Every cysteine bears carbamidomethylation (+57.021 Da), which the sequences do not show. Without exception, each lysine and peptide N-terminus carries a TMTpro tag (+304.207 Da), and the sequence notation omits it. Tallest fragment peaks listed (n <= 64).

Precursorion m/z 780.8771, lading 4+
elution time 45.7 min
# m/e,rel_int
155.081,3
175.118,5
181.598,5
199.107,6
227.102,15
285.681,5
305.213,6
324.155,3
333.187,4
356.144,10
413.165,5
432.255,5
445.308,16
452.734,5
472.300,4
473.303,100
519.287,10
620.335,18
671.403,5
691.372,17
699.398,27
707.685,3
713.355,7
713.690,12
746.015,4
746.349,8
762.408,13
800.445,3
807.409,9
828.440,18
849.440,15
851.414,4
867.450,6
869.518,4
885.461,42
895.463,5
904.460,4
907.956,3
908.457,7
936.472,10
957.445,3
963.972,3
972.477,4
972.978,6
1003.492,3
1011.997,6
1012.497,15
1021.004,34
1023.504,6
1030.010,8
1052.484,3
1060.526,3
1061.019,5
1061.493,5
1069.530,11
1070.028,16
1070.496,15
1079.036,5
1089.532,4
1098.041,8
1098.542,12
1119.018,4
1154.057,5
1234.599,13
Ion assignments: 175.12 = y1 +R | 333.19 = y3 +AS | 432.26 = y4 +V | 519.29 = y5 +S | 620.34 = y6 +T | 691.37 = y7 +A | 762.41 = y8 +A | 849.44 = y9 +S | 936.47 = y10 +S | 1023.50 = y11 +S | 1234.60 = y13 +PN | 746.02 = y21³⁺ | 473.30 = b2 +PA | 699.40 = b4 +PE | 828.44 = b5 +E | 885.46 = b6 +G | 851.41 = y17-H3PO4²⁺ | 907.96 = y18-H3PO4²⁺ | 972.48 = y19-H3PO4²⁺ | 1021.00 = y20-H3PO4²⁺ | 1069.53 = y21-H3PO4²⁺ | 1098.04 = y22-H3PO4²⁺ | 867.45 = b6-H2O | 445.31 = a2 | 671.40 = a4 | 800.45 = a5 | 155.08 = internal GP | 199.11 = internal PE-CO | 227.10 = internal PE | 324.16 = internal PPE | 356.14 = internal PEE | 413.17 = internal PEEG | 305.21 = cleaved tag | 746.35 = y21³⁺ isotope | 908.46 = y18-H3PO4²⁺ isotope | 972.98 = y19-H3PO4²⁺ isotope | 1070.03 = y21-H3PO4²⁺ isotope | 1098.54 = y22-H3PO4²⁺ isotope
Matches:
1. PAPEEGPPELNRQS(+79.97)PNSSSAATSVASR | 99%
Mods: phosphorylation on S14
Chemical formula: C120[13C]7H208N37[15N]2O50P
Precursor mass error: -1.7 ppm
Explained intensity: 77%
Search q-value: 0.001
Taxon: Mus musculus
Observed mass: 3119.479 Da
Stretches of unproven order: P1-A2, P3-E4, P7-S14, P15-N16, A25-S26

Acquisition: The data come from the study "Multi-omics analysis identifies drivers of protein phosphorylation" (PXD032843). The sample was prepared from Mus musculus. Recorded for this sample: strain: Collaborative Cross strains (mixed in multiplex); material: heart; treatment: fasted 6 hours; extract: Fe-NTA phosphopeptide enrichment; multiplexed samples: male and female mice of 58 Collaborative Cross strains plus pooled reference. Cleaved with trypsin. Dissociation method: HCD.